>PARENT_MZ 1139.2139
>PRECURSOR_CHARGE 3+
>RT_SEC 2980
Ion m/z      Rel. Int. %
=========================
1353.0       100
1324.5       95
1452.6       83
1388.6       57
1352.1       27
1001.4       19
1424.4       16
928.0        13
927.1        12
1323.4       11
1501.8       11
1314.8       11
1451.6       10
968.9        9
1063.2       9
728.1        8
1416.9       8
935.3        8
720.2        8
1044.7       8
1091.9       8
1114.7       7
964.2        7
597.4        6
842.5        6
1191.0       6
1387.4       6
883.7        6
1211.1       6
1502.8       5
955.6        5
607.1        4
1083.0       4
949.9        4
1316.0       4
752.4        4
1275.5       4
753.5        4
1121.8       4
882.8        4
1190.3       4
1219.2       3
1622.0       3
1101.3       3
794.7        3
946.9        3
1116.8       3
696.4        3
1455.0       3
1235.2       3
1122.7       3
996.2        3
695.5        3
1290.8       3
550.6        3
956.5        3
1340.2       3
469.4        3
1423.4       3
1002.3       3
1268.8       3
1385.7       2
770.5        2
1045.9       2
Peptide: GNDGAVGAAGPP[Oxidation]GP[Oxidation]TGPTGPP[Oxidation]GFP[Oxidation]GAVGAKGEAGPQGAR, probability 20% / GNDGAVGAAGP[Oxidation]P[Oxidation]GPTGPTGPP[Oxidation]GFP[Oxidation]GAVGAKGEAGPQGAR, probability 10%
Too few site-determining ions to place the modification firmly.
Explained peaks (first sequence):
y9+	842.5
y14+	1268.8
y20++	927.1
y21++	955.6
y24++	1083.0
y26++	1190.3
y29++	1323.4
y30++	1352.1
y32++	1423.4
y33++	1451.6
y34+++	1001.4
b10+	770.5
y29-H2O++	1314.8
b10-H2O+	752.4
b17-NH3+	1388.6

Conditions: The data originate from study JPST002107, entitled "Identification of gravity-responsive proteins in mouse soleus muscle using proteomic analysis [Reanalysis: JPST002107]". The sample was sourced from Mus musculus. Recorded for this sample: strain: C57BL/6J; material: soleus muscle; treatment: hypergravity. Peptides were produced with trypsin as the protease. The experiment used LTQ Orbitrap Elite as its mass spectrometer. Fragments were measured at unit resolution, so match them within 0.5 m/z.